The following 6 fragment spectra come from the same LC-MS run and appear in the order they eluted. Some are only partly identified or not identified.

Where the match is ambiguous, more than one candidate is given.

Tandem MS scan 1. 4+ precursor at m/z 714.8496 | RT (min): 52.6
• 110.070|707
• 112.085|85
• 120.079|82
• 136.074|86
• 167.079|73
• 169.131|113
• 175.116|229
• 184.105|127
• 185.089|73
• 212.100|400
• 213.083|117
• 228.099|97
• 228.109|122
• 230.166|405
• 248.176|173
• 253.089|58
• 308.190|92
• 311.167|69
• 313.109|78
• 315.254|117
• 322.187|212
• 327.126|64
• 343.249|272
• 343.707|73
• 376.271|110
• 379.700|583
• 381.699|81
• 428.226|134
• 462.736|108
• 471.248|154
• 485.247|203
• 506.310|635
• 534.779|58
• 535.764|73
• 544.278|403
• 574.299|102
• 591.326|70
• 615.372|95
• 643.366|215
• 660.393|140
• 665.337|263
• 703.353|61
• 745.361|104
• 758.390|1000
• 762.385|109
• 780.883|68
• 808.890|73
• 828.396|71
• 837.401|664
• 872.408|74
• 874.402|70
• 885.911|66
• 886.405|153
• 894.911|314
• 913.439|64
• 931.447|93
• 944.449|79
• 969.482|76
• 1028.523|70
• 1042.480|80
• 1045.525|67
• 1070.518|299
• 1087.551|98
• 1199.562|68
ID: none found

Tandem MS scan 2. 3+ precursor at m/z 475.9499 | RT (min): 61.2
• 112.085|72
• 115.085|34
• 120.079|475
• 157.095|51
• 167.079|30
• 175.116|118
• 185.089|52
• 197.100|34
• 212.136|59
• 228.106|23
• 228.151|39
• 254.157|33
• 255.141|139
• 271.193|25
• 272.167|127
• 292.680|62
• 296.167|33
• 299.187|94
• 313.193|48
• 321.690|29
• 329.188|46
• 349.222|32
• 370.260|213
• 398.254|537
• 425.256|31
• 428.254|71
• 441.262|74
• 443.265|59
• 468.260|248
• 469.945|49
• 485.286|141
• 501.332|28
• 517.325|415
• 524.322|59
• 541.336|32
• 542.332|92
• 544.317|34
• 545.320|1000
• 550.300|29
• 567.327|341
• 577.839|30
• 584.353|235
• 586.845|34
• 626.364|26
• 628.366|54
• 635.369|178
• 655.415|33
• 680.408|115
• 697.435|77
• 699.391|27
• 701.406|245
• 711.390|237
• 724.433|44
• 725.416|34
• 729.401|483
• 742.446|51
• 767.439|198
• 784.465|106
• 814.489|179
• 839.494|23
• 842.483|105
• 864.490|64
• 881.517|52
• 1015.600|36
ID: unknown

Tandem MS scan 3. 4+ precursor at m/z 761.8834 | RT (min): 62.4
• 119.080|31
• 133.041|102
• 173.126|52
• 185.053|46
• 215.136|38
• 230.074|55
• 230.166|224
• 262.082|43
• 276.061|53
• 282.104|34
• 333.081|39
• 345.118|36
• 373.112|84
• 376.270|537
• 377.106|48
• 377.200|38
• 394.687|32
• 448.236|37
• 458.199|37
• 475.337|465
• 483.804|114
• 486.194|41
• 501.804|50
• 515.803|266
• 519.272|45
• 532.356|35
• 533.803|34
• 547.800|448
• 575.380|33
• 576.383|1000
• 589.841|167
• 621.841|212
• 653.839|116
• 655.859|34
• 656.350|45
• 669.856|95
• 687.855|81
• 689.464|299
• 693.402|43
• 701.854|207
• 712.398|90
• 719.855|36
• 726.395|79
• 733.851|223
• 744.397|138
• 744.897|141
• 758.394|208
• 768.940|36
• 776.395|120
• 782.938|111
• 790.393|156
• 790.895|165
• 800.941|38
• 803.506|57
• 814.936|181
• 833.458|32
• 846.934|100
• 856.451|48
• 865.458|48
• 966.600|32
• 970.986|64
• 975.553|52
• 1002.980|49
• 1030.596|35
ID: none found

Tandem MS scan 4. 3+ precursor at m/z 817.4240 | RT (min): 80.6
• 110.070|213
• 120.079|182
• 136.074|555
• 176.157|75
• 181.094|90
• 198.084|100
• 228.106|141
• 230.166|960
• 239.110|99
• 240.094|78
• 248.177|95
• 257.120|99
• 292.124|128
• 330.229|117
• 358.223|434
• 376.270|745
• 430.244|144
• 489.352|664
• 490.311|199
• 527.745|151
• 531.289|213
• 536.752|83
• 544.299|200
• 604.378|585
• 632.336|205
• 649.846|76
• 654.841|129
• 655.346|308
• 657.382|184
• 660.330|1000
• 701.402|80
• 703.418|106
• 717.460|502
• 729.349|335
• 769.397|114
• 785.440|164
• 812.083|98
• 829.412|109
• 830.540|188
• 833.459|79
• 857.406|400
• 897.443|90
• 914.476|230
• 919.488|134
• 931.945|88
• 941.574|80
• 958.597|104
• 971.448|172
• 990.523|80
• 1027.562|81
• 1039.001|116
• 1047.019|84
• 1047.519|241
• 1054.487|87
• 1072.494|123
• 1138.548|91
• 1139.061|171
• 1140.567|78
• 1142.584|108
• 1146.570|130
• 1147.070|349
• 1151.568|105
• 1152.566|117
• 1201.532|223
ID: unidentified

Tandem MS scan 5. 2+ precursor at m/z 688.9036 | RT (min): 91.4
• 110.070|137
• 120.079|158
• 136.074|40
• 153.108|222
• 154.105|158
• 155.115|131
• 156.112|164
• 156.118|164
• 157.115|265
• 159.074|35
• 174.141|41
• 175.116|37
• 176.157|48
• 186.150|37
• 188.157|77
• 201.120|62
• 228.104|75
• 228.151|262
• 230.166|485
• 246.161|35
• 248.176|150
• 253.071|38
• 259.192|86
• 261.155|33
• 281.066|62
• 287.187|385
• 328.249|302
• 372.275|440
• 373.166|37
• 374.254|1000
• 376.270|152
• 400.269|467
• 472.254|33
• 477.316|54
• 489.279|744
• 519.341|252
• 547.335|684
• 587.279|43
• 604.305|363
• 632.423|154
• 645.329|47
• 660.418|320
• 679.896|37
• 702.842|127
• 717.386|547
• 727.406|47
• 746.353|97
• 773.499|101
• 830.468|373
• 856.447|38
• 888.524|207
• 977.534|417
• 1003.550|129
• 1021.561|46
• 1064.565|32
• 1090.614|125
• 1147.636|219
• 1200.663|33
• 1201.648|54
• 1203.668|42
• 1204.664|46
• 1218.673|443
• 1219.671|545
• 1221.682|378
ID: unknown

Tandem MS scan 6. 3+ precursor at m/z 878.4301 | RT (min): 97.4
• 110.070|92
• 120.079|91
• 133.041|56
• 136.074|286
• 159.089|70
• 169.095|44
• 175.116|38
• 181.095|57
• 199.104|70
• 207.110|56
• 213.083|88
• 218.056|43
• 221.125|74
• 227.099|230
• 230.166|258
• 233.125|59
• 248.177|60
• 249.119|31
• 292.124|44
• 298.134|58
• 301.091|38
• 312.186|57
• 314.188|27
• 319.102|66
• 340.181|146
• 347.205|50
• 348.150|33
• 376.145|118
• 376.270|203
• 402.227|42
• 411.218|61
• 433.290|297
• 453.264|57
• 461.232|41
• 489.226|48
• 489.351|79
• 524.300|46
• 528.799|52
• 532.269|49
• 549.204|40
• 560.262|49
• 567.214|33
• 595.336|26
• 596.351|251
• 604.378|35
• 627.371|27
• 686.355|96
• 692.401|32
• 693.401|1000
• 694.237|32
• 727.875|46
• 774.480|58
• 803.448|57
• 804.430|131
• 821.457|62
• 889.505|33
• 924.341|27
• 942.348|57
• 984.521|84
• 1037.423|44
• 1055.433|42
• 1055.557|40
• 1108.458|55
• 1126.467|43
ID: [+229.1629]-GMETRPMETEVLEPRGMERR - low, 50%
Fragment matches:
* 175.116 = y1
* 314.188 = y2-NH3
* 686.355 = y11^2
* 727.875 = y12-H2O^2
* 804.430 = b5

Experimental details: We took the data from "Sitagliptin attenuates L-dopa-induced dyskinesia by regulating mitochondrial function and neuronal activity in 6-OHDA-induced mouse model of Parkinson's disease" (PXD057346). Species: Mus musculus. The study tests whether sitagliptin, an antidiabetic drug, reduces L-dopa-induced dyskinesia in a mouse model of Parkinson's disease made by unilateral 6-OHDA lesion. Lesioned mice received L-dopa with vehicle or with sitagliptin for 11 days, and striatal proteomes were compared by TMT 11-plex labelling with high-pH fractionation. Sample conditions: run type: fraction series; material: striatum; mixed conditions: vehicle + L-dopa and sitagliptin + L-dopa; fraction: fraction 09. Digestion protease: trypsin. Instrument: Orbitrap Exploris 240 (fragmentation by HCD).